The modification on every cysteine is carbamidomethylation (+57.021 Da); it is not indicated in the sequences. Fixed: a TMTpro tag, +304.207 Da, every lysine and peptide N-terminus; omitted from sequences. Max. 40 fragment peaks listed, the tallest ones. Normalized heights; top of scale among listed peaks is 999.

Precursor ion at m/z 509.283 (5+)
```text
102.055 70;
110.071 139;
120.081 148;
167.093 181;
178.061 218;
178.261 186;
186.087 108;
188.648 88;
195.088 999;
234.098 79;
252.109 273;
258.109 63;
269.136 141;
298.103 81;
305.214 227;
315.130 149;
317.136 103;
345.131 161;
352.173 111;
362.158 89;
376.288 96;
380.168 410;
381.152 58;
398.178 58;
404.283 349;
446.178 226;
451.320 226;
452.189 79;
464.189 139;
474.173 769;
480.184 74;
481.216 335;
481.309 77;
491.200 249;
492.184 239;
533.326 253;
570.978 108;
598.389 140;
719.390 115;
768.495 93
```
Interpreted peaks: 102.06 imm(E); 110.07 imm(H); 120.08 imm(F); 252.11 internal GHG; 305.21 cleaved tag; 376.29 a1; 380.17 internal GHGQ; 404.28 b1; 451.32 y1; 533.33 b2; 570.98 y13^3; 598.39 y2; 719.39 b4; 768.50 y4
Peptide matches:
* VEADLAGHGQEVLIGLFK plus a calcium ion in place of two protons (+37.947 Da), site not determined [40%]

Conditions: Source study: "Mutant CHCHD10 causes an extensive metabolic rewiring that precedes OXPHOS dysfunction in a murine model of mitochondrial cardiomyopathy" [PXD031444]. Sample: Mus musculus. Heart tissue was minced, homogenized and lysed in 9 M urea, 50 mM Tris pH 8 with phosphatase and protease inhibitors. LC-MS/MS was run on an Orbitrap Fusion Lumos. Sample conditions: material: heart. Digestion was done with trypsin. Instrument: Orbitrap Fusion Lumos (fragmentation by HCD).